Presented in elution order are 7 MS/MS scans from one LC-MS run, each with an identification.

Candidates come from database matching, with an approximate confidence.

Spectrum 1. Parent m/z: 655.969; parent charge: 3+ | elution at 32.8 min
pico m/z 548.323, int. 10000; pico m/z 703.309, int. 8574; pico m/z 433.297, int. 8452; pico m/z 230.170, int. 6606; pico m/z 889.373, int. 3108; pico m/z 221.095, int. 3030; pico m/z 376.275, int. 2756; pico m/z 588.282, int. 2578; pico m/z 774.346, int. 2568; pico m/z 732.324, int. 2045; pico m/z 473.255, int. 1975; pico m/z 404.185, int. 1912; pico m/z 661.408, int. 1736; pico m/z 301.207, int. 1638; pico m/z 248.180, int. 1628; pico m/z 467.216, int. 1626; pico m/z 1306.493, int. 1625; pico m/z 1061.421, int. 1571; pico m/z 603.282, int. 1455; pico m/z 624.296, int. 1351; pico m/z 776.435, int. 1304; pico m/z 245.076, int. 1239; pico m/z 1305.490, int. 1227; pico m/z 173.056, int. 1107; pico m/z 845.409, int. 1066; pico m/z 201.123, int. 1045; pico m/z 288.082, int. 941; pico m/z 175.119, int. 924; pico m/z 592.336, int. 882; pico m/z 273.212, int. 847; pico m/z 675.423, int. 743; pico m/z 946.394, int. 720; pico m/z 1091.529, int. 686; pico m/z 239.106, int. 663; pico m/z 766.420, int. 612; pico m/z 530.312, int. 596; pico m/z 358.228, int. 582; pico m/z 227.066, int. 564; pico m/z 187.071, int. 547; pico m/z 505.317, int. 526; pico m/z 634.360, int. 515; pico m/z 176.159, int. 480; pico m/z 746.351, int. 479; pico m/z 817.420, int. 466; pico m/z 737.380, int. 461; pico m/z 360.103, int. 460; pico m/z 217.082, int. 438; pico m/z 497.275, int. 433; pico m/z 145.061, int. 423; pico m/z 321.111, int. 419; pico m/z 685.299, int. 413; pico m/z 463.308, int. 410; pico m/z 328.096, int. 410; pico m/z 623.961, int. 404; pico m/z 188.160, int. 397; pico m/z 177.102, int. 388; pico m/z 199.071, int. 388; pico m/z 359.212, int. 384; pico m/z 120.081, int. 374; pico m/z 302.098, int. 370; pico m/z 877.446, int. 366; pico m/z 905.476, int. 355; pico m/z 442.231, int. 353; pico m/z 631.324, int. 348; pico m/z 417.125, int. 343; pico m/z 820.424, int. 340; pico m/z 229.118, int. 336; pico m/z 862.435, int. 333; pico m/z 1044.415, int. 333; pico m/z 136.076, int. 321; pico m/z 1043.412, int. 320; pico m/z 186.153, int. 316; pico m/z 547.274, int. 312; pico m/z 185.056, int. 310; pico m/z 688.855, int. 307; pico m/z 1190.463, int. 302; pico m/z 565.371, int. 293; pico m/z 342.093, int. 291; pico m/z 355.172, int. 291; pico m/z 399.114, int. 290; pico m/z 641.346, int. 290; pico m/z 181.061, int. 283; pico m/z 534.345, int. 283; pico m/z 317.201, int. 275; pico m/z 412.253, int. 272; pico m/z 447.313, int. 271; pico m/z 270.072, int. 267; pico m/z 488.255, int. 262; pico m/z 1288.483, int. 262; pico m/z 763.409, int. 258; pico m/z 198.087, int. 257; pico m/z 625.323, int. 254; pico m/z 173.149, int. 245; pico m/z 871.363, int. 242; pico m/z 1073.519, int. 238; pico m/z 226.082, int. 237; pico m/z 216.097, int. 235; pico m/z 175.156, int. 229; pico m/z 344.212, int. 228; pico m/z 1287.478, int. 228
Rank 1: (tmt)-AGDDDADGDEDIDGK(tmt)
Match probability: 0.99
Also possible: none found
Chemical formula: C73[13C]8H126N18[15N]2O36
Bond coverage: 14 of 14
Assignments:
- y1, 376.275
- y2, 433.297
- y3, 548.323
- y4, 661.408
- y5, 776.435
- y6, 905.476
- b1, 301.207
- b2, 358.228
- b3, 473.255
- b4, 588.282
- b5, 703.309
- b6, 774.346
- b7, 889.373
- b8, 946.394
- b9, 1061.421
- b10, 1190.463
- b11, 1305.490
- y3-18, 530.312
- b5-18, 685.299
- b7-18, 871.363
- b9-18, 1043.412
- b11-18, 1287.478
- a1, 273.212
- a6, 746.351
- internal-GD-28, 145.061
- internal-GD, 173.056
- internal-DA, 187.071
- internal-DI-28, 201.123
- internal-DE-28, 217.082
- internal-DE-18, 227.066
- internal-DI, 229.118
- internal-DE, 245.076
- internal-GDD, 288.082
- internal-DDA, 302.098
- internal-DED-18, 342.093
- internal-DED, 360.103
- internal-DDDA, 417.125
- cleaved tag, 230.170
- b9-18 M+1, 1044.415
- b11-18 M+1, 1288.483
- b11 M+1, 1306.493

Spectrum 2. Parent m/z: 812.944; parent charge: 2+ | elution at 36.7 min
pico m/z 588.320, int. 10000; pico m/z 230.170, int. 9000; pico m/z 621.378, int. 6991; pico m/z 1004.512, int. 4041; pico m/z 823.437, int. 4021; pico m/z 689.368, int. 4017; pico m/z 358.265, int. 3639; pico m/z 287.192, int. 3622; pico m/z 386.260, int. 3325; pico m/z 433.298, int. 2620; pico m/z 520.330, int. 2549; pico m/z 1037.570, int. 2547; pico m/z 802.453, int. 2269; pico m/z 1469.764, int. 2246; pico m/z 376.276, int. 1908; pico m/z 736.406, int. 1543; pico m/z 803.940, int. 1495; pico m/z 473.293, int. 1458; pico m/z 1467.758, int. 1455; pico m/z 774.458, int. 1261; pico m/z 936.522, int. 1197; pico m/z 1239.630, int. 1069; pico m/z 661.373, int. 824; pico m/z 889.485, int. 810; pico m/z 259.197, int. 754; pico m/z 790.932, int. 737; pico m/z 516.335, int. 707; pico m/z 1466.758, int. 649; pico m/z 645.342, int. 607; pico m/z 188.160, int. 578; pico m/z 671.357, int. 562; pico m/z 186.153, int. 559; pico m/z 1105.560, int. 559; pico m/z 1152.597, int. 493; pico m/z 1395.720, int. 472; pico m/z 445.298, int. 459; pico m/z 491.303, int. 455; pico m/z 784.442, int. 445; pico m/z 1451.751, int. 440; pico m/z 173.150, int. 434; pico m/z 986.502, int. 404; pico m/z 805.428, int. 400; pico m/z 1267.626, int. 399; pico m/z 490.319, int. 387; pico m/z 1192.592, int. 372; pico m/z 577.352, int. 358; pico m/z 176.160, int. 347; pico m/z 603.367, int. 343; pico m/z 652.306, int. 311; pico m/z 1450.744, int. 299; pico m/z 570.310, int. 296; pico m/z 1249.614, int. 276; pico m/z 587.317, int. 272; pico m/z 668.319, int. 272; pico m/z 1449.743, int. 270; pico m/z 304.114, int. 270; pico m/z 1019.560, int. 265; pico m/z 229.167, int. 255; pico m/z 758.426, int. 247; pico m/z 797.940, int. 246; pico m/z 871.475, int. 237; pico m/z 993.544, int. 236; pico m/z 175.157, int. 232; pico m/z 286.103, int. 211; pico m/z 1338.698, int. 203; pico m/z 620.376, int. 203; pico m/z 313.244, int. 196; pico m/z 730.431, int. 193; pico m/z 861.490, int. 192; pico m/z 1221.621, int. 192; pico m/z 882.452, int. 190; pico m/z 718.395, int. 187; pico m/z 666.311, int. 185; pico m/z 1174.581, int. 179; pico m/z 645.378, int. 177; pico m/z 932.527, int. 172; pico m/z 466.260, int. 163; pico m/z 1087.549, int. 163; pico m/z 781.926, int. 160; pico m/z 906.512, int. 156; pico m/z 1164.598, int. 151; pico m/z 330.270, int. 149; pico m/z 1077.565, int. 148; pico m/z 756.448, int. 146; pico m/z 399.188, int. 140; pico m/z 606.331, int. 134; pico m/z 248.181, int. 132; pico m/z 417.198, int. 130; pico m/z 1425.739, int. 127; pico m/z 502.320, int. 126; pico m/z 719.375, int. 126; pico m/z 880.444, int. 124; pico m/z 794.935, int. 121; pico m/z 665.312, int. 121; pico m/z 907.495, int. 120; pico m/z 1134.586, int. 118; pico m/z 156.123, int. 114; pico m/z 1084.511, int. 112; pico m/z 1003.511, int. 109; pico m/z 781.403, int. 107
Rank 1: (tmt)-GVSDTISDTSGK(tmt)
Match probability: 0.99
Also possible: none found
Chemical formula: C62[13C]8H119N15[15N]2O26
Bond coverage: 11 of 11
Assignments:
- y1, 376.276
- y2, 433.298
- y3, 520.330
- y4, 621.378
- y5, 736.406
- y6, 823.437
- y7, 936.522
- y8, 1037.570
- y9, 1152.597
- y10, 1239.630
- y11, 1338.698
- b1, 287.192
- b2, 386.260
- b3, 473.293
- b4, 588.320
- b5, 689.368
- b6, 802.453
- b7, 889.485
- b8, 1004.512
- b9, 1105.560
- b10, 1192.592
- b11, 1249.614
- y3-18, 502.320
- y4-18, 603.367
- y5-18, 718.395
- y5-17, 719.375
- y6-18, 805.428
- y8-18, 1019.560
- y9-18, 1134.586
- y10-18, 1221.621
- b4-18, 570.310
- b5-18, 671.357
- b6-18, 784.442
- b7-18, 871.475
- b8-18, 986.502
- b9-18, 1087.549
- b10-18, 1174.581
- a1, 259.197
- a2, 358.265
- a3, 445.298
- a5, 661.373
- a6, 774.458
- a7, 861.490
- a9, 1077.565
- a10, 1164.598
- precursor-18^2+, 803.940
- internal-SDT-18, 286.103
- internal-SDT, 304.114
- internal-SDTI, 417.198
- cleaved tag, 230.170

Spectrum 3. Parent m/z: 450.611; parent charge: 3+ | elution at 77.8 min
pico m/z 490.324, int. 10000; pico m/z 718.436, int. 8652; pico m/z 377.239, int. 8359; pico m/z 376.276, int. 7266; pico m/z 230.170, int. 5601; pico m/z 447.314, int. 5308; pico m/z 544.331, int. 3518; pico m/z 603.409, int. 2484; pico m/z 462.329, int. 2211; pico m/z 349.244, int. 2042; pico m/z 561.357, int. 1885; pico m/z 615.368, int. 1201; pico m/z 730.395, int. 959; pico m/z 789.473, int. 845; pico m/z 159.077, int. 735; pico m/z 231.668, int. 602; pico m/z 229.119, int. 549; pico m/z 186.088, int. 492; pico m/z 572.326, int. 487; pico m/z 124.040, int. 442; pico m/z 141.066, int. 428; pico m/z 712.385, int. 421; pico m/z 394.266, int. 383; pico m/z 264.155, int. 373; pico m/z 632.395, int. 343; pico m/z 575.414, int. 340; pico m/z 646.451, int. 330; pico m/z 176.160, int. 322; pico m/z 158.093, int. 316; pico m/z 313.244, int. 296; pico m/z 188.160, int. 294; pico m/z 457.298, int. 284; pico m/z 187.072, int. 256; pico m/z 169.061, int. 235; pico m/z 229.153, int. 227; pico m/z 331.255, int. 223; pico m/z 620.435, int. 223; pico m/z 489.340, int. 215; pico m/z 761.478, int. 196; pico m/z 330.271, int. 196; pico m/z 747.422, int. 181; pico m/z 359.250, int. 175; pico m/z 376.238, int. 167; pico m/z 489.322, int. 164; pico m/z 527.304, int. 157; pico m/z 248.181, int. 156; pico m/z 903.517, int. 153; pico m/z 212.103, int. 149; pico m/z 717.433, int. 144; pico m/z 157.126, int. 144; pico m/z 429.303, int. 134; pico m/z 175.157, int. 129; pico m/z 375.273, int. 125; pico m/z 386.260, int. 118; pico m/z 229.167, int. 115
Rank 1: (tmt)-FILDANAK(tmt)
Match probability: 0.99
Also possible: none found
Chemical formula: C57[13C]8H106N12[15N]2O16
Bond coverage: 7 of 7
Assignments:
- y1, 376.276
- y2, 447.314
- y3, 561.357
- y4, 632.395
- y5, 747.422
- b1, 377.239
- b2, 490.324
- b3, 603.409
- b4, 718.436
- b5, 789.473
- b6, 903.517
- y1-17, 359.250
- y2-18, 429.303
- y3-17, 544.331
- y4-17, 615.368
- y5-17, 730.395
- a1, 349.244
- a2, 462.329
- a3, 575.414
- a5, 761.478
- internal-AN-28, 158.093
- internal-DA-28, 159.077
- internal-AN, 186.088
- internal-DA, 187.072
- internal-LD, 229.119
- cleaved tag, 230.170

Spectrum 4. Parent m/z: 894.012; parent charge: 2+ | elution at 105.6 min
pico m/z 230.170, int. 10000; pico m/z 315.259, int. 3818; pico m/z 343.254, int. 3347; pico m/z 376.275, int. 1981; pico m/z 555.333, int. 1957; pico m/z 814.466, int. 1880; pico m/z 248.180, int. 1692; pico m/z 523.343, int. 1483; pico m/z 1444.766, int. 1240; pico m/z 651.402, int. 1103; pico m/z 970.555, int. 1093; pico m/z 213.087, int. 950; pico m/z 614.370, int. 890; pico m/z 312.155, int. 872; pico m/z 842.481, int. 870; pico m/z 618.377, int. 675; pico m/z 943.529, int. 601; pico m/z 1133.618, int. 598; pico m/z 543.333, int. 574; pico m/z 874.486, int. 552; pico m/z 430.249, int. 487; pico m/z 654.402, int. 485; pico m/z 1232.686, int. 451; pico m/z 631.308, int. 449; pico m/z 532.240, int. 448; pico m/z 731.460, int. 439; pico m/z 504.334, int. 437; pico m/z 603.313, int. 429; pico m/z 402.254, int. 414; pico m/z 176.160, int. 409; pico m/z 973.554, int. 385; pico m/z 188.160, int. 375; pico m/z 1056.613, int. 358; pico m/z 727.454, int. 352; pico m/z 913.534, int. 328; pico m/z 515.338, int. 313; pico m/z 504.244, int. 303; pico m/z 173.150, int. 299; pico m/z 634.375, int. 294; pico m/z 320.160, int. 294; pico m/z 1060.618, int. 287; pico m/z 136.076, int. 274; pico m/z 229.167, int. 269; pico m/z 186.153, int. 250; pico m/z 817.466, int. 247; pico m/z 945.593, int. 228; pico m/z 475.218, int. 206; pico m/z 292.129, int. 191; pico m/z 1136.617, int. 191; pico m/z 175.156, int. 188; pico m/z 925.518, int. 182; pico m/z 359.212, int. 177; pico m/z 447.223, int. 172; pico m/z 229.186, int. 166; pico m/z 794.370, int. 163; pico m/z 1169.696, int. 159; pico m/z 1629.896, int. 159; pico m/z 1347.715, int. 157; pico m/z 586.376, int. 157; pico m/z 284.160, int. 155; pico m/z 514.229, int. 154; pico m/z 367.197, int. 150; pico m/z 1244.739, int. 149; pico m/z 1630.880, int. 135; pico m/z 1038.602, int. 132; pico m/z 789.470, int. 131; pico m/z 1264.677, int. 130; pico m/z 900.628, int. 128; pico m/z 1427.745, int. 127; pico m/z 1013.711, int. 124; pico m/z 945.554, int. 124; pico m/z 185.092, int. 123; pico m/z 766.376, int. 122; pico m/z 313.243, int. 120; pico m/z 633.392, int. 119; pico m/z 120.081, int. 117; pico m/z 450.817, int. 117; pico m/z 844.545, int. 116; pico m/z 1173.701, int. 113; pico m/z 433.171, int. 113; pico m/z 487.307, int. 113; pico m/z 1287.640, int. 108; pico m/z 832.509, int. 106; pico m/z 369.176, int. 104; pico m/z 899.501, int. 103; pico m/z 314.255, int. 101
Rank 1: (tmt)-IPDVYGVYQFK(tmt)
Match probability: 0.99
Also possible: none found
Chemical formula: C81[13C]8H133N15[15N]2O21
Bond coverage: 10 of 10
Assignments:
- y1, 376.275
- y2, 523.343
- y3, 651.402
- y4, 814.466
- y5, 913.534
- y6, 970.555
- y7, 1133.618
- y8, 1232.686
- y9, 1347.715
- y10, 1444.766
- b1, 343.254
- b3, 555.333
- b4, 654.402
- b5, 817.466
- b6, 874.486
- b7, 973.554
- b8, 1136.617
- b9, 1264.677
- y3-18, 633.392
- y3-17, 634.375
- y10-17, 1427.745
- a1, 315.259
- a5, 789.470
- a7, 945.554
- internal-PD-28, 185.092
- internal-PD, 213.087
- internal-YQ, 292.129
- internal-PDV, 312.155
- internal-VYG, 320.160
- internal-PDVY, 475.218
- internal-PDVYG, 532.240
- internal-PDVYGV, 631.308
- immonium F, 120.081
- immonium Y, 136.076
- cleaved tag, 230.170

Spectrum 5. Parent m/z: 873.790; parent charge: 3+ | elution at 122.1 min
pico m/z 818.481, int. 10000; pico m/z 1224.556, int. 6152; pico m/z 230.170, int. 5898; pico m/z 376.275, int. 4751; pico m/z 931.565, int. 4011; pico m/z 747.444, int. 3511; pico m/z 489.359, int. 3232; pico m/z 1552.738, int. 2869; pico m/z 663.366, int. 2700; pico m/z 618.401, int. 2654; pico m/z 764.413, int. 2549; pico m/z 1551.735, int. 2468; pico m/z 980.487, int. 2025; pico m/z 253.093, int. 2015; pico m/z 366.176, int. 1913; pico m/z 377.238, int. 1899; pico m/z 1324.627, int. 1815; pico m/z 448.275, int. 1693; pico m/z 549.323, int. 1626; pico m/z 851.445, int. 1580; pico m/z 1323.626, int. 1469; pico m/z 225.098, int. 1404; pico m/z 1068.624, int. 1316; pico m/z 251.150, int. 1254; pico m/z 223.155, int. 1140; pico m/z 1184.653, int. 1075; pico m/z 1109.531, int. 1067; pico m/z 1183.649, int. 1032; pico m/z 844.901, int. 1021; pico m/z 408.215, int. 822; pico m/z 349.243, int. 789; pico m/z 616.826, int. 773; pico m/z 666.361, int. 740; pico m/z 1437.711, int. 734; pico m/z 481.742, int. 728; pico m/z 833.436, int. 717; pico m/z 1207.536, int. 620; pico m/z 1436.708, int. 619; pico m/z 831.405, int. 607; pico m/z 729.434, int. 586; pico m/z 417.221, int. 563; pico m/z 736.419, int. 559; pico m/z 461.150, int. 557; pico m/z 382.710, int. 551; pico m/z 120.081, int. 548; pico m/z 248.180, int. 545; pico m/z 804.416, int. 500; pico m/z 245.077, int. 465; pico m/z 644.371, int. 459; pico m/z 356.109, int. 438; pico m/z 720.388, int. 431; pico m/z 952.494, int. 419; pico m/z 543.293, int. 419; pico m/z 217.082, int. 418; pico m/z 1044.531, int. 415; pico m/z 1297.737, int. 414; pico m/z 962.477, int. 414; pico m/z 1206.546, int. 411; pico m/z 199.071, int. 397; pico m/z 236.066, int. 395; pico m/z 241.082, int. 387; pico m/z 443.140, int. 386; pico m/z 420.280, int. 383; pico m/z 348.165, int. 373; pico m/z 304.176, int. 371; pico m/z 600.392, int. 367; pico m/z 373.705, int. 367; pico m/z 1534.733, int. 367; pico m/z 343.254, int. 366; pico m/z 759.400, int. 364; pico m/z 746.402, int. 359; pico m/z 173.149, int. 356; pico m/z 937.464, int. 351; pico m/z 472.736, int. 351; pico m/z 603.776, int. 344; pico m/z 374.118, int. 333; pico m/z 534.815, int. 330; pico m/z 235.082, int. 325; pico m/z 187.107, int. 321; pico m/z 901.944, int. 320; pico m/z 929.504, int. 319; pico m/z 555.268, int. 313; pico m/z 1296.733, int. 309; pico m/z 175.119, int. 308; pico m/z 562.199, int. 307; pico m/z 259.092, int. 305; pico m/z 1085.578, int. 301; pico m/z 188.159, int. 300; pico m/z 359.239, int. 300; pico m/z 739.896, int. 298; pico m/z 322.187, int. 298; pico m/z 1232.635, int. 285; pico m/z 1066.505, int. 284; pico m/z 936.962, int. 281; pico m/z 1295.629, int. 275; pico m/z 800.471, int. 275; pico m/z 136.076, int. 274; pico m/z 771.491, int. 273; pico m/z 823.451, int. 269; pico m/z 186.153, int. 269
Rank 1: (tmt)-FATNTSEEDVIDHLAEELK(tmt)
Match probability: 0.99
Also possible: none found
Chemical formula: C109[13C]8H185N25[15N]2O40
Bond coverage: 18 of 18
Assignments:
- y1, 376.275
- y2, 489.359
- y3, 618.401
- y4, 747.444
- y5, 818.481
- y6, 931.565
- y7, 1068.624
- y7^2+, 534.815
- y8, 1183.649
- y9, 1296.733
- b1, 377.238
- b2, 448.275
- b3, 549.323
- b4, 663.366
- b5, 764.413
- b6, 851.445
- b7, 980.487
- b8, 1109.531
- b9, 1224.556
- b10, 1323.626
- b11, 1436.708
- b12, 1551.735
- b13^2+, 844.901
- b15^2+, 936.962
- y3-18, 600.392
- y4-18, 729.434
- y5-18, 800.471
- b5-18, 746.402
- b6-18, 833.436
- b7-18, 962.477
- b9-18, 1206.546
- b9-17, 1207.536
- a1, 349.243
- a2, 420.280
- a5, 736.419
- a6, 823.451
- a7, 952.494
- a10, 1295.629
- internal-SE-18, 199.071
- internal-SE, 217.082
- internal-HL-28, 223.155
- internal-DH-28, 225.098
- internal-EE-18, 241.082
- internal-ED, 245.077
- internal-HL, 251.150
- internal-DH, 253.093
- internal-EE, 259.092
- internal-HLA, 322.187
- internal-EED-18, 356.109
- internal-IDH, 366.176
- internal-EED, 374.118
- internal-SEED, 461.150
- immonium F, 120.081
- cleaved tag, 230.170
- b15^2+ M+1, 937.464
- y8 M+1, 1184.653
- y9 M+1, 1297.737
- b10 M+1, 1324.627
- b11 M+1, 1437.711
- b12 M+1, 1552.738

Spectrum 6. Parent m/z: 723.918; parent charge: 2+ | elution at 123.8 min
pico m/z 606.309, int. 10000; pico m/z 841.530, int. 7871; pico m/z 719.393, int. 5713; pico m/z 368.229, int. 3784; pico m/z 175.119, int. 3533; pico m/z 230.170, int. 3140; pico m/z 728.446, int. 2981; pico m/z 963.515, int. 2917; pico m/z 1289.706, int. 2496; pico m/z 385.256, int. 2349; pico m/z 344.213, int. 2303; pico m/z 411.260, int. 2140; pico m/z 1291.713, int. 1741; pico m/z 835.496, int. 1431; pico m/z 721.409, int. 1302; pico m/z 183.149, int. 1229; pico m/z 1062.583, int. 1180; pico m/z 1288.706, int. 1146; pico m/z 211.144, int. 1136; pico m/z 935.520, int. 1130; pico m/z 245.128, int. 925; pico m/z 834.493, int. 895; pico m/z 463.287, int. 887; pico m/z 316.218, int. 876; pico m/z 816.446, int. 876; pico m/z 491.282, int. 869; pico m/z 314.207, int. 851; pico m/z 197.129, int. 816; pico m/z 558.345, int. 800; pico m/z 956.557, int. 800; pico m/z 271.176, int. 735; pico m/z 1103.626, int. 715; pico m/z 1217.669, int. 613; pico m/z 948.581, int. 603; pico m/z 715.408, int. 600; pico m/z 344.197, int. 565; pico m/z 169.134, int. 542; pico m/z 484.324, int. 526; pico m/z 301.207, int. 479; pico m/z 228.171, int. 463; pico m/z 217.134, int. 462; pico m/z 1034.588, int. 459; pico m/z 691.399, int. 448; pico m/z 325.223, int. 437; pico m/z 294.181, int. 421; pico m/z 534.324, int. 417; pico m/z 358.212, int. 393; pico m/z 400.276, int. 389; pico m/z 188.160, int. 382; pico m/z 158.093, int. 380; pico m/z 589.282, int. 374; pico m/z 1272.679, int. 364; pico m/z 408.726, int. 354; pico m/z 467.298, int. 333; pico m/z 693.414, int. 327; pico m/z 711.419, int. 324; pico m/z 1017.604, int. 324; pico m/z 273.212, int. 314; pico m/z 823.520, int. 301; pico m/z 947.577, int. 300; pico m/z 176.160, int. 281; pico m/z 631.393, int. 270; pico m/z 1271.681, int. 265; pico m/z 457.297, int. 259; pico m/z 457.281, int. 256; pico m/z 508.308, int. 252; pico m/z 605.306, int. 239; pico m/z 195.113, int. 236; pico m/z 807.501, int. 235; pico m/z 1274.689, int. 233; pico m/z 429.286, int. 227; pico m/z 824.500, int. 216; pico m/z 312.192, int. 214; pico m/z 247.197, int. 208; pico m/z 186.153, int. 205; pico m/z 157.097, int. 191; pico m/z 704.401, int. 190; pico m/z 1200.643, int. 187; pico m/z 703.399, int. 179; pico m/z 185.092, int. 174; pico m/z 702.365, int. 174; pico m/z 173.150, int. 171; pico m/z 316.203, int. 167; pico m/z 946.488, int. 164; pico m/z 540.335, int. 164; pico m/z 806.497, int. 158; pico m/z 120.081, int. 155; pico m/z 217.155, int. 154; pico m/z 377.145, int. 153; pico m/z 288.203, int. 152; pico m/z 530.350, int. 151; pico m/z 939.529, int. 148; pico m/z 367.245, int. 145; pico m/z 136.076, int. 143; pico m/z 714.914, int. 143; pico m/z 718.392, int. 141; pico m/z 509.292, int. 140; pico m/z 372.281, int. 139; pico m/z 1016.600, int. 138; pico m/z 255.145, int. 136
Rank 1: (tmt)-NFDLPFVPLR
Match probability: 0.99
Also possible: none found
Chemical formula: C67[13C]4H108N15[15N]O16
Bond coverage: 9 of 9
Assignments:
- y1, 175.119
- y2, 288.203
- y3, 385.256
- y4, 484.324
- y5, 631.393
- y5^2+, 316.203
- y6, 728.446
- y7, 841.530
- y8, 956.557
- y9, 1103.626
- b1, 344.213
- b2, 491.282
- b3, 606.309
- b4, 719.393
- b5, 816.446
- b6, 963.515
- b7, 1062.583
- y1-17, 158.093
- y2-17, 271.176
- y3-18, 367.245
- y3-17, 368.229
- y4-17, 467.298
- y6-17, 711.419
- y7-17, 824.500
- y8-17, 939.529
- b3-17, 589.282
- b4-17, 702.365
- b6-17, 946.488
- a1, 316.218
- a2, 463.287
- a4, 691.399
- a6, 935.520
- a7, 1034.588
- precursor-18^2+, 714.914
- precursor-17^2+, 715.408
- internal-VP-28, 169.134
- internal-LP-28, 183.149
- internal-VP, 197.129
- internal-LP, 211.144
- internal-PF-28, 217.134
- internal-PF, 245.128
- internal-PFV, 344.197
- internal-LPF, 358.212
- internal-LPFV, 457.281
- immonium F, 120.081
- cleaved tag, 230.170

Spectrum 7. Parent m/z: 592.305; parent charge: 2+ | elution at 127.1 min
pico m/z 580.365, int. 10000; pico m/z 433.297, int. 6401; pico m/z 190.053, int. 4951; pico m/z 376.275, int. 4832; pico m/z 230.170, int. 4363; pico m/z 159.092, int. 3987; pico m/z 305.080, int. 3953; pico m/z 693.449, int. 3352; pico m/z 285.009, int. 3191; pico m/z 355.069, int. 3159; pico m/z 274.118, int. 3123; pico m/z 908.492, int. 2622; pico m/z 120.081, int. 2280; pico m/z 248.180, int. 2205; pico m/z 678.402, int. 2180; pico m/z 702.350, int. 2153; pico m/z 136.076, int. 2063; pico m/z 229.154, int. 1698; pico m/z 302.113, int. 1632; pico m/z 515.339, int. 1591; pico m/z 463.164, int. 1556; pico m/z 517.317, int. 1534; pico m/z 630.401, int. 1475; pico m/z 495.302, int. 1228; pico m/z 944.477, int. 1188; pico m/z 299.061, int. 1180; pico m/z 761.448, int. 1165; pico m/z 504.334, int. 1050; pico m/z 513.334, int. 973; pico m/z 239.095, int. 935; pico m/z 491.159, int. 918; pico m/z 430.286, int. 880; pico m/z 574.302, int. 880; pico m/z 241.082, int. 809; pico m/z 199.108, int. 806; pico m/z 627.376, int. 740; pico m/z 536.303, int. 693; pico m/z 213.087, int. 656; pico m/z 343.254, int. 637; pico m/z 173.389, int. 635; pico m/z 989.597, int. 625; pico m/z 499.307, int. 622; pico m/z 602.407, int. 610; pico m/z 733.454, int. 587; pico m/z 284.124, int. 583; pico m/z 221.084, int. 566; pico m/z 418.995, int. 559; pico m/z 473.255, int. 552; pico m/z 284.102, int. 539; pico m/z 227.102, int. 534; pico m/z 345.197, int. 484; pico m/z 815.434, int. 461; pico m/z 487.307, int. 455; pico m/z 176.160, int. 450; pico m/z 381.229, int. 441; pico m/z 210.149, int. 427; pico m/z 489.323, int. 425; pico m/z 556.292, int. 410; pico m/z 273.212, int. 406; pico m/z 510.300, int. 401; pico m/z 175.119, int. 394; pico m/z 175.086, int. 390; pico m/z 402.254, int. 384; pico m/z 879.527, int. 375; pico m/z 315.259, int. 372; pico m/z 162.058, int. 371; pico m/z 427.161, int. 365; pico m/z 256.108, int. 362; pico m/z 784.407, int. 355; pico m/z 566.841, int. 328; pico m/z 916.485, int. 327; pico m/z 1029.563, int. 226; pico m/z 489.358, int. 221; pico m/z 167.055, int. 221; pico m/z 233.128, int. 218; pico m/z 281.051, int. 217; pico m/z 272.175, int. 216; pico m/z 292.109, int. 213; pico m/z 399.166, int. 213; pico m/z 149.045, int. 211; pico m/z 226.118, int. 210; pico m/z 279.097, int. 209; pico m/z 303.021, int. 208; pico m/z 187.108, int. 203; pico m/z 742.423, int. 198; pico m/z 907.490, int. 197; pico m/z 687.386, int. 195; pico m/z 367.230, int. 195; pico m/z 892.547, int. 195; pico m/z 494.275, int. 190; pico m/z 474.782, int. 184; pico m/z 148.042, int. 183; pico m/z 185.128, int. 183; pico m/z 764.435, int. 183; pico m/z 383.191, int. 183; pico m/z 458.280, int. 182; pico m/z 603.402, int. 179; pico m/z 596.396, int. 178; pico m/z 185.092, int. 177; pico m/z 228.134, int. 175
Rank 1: (ac)-M(ox)DWLFGK(tmt)
Match probability: 0.99
Also possible: none found
Chemical formula: C53[13C]4H83N10[15N]O14S
Bond coverage: 6 of 6
Assignments:
- y1, 376.275
- y2, 433.297
- y3, 580.365
- y4, 693.449
- y5, 879.527
- b1, 190.053
- b2, 305.080
- b3, 491.159
- b2-64, 241.082
- b3-64, 427.161
- a1, 162.058
- a3, 463.164
- immonium F, 120.081
- immonium W, 159.092
- cleaved tag, 230.170

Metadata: The specimen is from Drosophila melanogaster. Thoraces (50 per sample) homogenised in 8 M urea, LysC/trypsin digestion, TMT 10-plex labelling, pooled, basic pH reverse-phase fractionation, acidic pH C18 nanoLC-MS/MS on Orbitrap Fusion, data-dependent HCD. The sample was digested using trypsin. The instrument in this experiment was Orbitrap Fusion; ions were fragmented by HCD.